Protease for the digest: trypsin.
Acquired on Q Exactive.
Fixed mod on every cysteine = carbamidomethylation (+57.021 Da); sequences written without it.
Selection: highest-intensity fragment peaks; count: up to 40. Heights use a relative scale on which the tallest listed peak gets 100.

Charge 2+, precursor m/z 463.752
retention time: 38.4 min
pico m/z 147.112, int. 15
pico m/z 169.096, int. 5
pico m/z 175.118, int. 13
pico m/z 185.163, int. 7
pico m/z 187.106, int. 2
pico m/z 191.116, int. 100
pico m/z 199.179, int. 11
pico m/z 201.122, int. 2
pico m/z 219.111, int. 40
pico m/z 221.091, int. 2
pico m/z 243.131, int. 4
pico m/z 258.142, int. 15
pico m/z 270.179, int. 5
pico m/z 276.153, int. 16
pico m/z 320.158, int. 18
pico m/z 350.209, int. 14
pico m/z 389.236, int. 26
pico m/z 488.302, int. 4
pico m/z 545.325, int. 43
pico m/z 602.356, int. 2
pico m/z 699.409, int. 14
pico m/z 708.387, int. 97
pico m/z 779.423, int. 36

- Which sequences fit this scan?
  FAYGVLEK, probability 99%

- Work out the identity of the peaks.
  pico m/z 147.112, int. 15 y1
pico m/z 169.096, int. 5 n/a
pico m/z 175.118, int. 13 n/a
pico m/z 185.163, int. 7 n/a
pico m/z 187.106, int. 2 n/a
pico m/z 191.116, int. 100 a2
pico m/z 199.179, int. 11 n/a
pico m/z 201.122, int. 2 n/a
pico m/z 219.111, int. 40 b2
pico m/z 221.091, int. 2 int(YG)
pico m/z 243.131, int. 4 int(LE)
pico m/z 258.142, int. 15 y2-H2O
pico m/z 270.179, int. 5 int(GVL)
pico m/z 276.153, int. 16 y2
pico m/z 320.158, int. 18 int(YGV)
pico m/z 350.209, int. 14 n/a
pico m/z 389.236, int. 26 y3
pico m/z 488.302, int. 4 y4
pico m/z 545.325, int. 43 y5
pico m/z 602.356, int. 2 n/a
pico m/z 699.409, int. 14 n/a
pico m/z 708.387, int. 97 y6
pico m/z 779.423, int. 36 y7

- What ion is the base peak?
  Ion: a2. m/z: 191.116. Corresponds to the first 2 residues (FA), charge 1+, minus CO.

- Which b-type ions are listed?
  b2.

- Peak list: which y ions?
  y1, y2, y3, y4, y5, y6 and y7.